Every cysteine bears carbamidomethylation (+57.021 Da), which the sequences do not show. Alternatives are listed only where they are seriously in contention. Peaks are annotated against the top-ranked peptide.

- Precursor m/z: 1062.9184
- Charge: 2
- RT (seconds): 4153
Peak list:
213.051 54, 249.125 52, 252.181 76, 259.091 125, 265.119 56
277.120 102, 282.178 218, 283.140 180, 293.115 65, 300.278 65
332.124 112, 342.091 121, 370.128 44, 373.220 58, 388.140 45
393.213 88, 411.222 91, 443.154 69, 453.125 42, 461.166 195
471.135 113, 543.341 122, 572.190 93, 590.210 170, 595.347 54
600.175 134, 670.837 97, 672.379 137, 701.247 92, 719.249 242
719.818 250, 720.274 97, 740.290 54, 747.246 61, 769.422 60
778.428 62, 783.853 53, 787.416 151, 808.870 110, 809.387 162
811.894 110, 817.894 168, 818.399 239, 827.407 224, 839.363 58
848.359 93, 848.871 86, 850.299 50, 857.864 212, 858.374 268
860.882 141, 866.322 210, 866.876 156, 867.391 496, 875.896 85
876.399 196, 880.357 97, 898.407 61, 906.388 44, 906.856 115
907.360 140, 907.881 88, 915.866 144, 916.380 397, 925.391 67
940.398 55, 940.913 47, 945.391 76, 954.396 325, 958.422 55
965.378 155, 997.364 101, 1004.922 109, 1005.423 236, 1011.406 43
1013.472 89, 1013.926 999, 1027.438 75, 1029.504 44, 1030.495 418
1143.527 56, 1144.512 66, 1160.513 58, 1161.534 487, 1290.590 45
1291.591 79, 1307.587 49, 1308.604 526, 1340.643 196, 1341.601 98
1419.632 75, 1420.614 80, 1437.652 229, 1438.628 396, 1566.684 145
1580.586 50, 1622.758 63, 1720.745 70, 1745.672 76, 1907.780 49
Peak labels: [(282.178, "y2 +MK[+4.0251]"), (411.222, "y3 +E"), (543.341, "y4 +K[+4.0251]"), (672.379, "y5 +E"), (787.416, "y6 +D"), (1030.495, "y8 +NE"), (1161.534, "y9 +M"), (1308.604, "y10 +F"), (1437.652, "y11 +E"), (1566.684, "y12 +E"), (783.853, "y12^2"), (848.359, "y13^2 +E"), (393.213, "y3-H2O"), (1013.472, "y8-NH3"), (1143.527, "y9-H2O"), (1144.512, "y9-NH3"), (1290.590, "y10-H2O"), (1291.591, "y10-NH3"), (1419.632, "y11-H2O"), (1420.614, "y11-NH3"), (839.363, "y13-H2O^2"), (940.398, "y15-H3PO4^2"), (332.124, "b3-H3PO4"), (461.166, "b4-H3PO4"), (590.210, "b5-H3PO4"), (719.249, "b6-H3PO4"), (866.322, "b7-H3PO4"), (997.364, "b8-H3PO4"), (1745.672, "b14-H3PO4"), (1013.926, "precursor-H3PO4^2")]
Assignment: FS[+79.9663]DEEEFMNEDEK[+4.0251]EMK[+4.0251]
Probability correct: 0.99
Mods: phosphorylation on S2, a SILAC label on K13 and a SILAC label on K16 | Cleavages seen: 11 of 15 | Species: Homo sapiens | Order taken from the database: F1-D3, N9-E10, M15-K16

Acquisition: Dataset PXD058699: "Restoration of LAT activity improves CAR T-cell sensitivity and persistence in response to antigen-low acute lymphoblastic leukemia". The sample was obtained from Homo sapiens. Experimental condition: strain: Jurkat (CD22BBz CAR clone) co-incubated with NALM6; material: cells; time: 15 min co-incubation; extract: phosphopeptides (TiO2 and Fe-NTA enrichment); fraction: high pH fraction 5. Cleaved with trypsin. Note that the data were acquired on Q Exactive HF-X with HCD fragmentation.